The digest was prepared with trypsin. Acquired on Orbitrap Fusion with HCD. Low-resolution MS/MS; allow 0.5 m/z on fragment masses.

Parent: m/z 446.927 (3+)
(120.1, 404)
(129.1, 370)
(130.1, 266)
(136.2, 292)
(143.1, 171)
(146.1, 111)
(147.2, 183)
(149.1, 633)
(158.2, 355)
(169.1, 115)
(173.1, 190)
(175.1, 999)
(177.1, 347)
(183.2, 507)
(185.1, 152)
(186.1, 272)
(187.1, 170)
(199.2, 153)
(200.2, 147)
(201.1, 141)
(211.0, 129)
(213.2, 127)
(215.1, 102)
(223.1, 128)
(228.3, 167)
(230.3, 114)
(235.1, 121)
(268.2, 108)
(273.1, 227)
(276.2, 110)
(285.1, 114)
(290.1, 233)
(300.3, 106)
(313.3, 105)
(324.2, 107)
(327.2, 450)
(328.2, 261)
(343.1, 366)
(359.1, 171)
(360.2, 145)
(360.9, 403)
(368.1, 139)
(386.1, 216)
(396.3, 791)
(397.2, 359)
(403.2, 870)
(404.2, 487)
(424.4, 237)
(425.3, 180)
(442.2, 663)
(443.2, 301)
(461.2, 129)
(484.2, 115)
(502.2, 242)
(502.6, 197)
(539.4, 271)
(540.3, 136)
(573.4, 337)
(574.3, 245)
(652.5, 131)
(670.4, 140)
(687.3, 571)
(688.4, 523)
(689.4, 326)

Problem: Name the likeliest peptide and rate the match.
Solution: KVVDPINAVLDR
Assignment confidence: 99%
Alternative assignments: n/a

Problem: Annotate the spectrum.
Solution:
175.1: y1
403.2: y3
442.2: b4
687.3: y6
327.2: b3
573.4: y5
539.4: b5
502.2: y4
290.1: y2
273.1: y2-NH3
386.1: y3-NH3

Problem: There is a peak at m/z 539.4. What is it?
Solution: Ion b5 is the peak at m/z 539.4: the first 5 residues (KVVDP), charge 1+.

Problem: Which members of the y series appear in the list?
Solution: y1, y2, y3, y4, y5 and y6.

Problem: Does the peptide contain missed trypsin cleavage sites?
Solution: No cut occurred after K1, so the count is 1.

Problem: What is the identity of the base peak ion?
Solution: m/z 175.1 is y1: the last residue (R), charge 1+.